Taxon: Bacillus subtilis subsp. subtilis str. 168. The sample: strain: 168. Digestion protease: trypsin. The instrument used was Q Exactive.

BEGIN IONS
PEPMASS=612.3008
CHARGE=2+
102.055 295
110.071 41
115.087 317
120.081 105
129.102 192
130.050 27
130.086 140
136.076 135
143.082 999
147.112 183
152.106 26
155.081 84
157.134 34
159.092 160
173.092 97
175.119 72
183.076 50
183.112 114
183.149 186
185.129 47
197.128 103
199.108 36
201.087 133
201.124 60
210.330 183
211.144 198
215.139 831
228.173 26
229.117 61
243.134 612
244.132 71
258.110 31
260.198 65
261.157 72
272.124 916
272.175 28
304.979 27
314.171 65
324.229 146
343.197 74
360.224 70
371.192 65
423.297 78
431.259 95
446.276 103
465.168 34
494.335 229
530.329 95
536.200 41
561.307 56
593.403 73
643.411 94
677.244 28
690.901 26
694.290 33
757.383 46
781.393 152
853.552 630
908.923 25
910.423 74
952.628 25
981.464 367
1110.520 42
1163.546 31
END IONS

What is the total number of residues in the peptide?
Its length is 10 residues.

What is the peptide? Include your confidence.
LEAEGYDWIK - 99%

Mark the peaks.
215.139 a2
243.134 b2
981.464 y8
102.055 imm E
129.102 y1-H2O
147.112 y1
159.092 imm W
781.393 y6
130.086 y1-NH3
136.076 imm Y
446.276 y3
910.423 y7
314.171 b3
260.198 y2
561.307 y4
1110.520 y9
258.110 internal-AEG

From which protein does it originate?
Vegetative protein 296 (sufC, P80866), residues 238 to 247.